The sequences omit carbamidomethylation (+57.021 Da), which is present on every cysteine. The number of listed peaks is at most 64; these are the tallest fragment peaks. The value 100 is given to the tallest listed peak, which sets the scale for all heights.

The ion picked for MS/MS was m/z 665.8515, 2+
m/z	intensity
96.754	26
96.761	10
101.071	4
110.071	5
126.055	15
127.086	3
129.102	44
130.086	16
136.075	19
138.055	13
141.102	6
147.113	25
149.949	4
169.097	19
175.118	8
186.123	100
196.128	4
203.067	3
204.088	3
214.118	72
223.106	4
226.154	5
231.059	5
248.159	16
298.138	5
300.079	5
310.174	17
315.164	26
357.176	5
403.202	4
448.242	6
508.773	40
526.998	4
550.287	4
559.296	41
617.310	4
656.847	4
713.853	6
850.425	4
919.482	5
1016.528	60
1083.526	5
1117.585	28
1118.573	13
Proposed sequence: NVTPSLRDEATK (prob. 0.99)
Precursor mass error: -0.3 ppm; Intensity explained: 70%; Cleavages seen: 6 of 11
Annotated peaks:
y1-H2O	129.102
y1-NH3	130.086
y1	147.113
a2	186.123
b2	214.118
y2	248.159
b3-NH3	298.138
b3	315.164
y4	448.242
y9^2	508.773
y10-H2O^2	550.287
y10^2	559.296
precursor-H2O^2	656.847
y8	919.482
y9	1016.528
b10	1083.526
y10	1117.585

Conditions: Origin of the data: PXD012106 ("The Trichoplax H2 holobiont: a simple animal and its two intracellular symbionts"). This sample is of Trichoplax sp. H2 origin. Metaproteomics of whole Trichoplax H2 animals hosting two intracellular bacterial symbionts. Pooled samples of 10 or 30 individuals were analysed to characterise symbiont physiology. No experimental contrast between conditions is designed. Sample conditions: material: whole animals. Digestion of the proteins employed trypsin. Fragment spectra were generated by HCD and measured on Q Exactive.